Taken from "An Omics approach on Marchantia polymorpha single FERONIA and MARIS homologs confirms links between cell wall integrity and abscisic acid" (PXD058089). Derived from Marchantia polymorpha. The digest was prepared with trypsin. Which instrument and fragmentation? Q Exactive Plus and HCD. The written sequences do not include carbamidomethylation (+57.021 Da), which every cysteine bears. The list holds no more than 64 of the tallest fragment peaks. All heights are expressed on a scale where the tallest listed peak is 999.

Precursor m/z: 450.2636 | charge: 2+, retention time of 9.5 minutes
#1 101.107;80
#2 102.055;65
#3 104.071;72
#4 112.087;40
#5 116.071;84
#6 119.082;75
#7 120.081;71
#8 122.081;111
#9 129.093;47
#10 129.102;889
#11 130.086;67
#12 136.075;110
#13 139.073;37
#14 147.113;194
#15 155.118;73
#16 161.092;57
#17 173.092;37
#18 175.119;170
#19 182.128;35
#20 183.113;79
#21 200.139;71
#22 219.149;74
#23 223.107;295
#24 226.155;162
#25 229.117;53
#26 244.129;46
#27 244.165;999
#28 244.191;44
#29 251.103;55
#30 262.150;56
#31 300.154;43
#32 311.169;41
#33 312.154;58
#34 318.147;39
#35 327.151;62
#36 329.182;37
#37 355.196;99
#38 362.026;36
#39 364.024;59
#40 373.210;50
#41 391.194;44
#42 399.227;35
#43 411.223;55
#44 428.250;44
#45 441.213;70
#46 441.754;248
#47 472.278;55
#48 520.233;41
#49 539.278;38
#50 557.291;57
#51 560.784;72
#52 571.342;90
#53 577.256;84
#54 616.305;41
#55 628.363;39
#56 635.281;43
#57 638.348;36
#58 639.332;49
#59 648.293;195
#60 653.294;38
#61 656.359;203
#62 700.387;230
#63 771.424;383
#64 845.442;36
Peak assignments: 147.113 = y1+ +K; 244.165 = y2+ +P; 373.210 = y3+ +E; 472.278 = y4+ +V; 571.342 = y5+ +V; 700.387 = y6+ +E; 771.424 = y7+ +A; 200.139 = b2+ +KA; 329.182 = b3+ +E; 428.250 = b4+ +V; 656.359 = b6+ +VE; 129.102 = y1-H2O+; 130.086 = y1-NH3+; 226.155 = y2-H2O+; 355.196 = y3-H2O+; 182.128 = b2-H2O+; 183.113 = b2-NH3+; 311.169 = b3-H2O+; 312.154 = b3-NH3+; 411.223 = b4-NH3+; 638.348 = b6-H2O+; 639.332 = b6-NH3+; 101.107 = a1+; 628.363 = a6+; 441.754 = precursor-NH3++; 229.117 = internal EV; 300.154 = internal AEV; 102.055 = immonium E
Candidates, best first:
- KAEVVEPK (confident, 99%)
Mods: none
Elemental formula: C40H70N10O13
Intensity explained: 64%
Backbone bonds with an ion: 7 of 7
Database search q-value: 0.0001
Measured neutral mass: 898.513 Da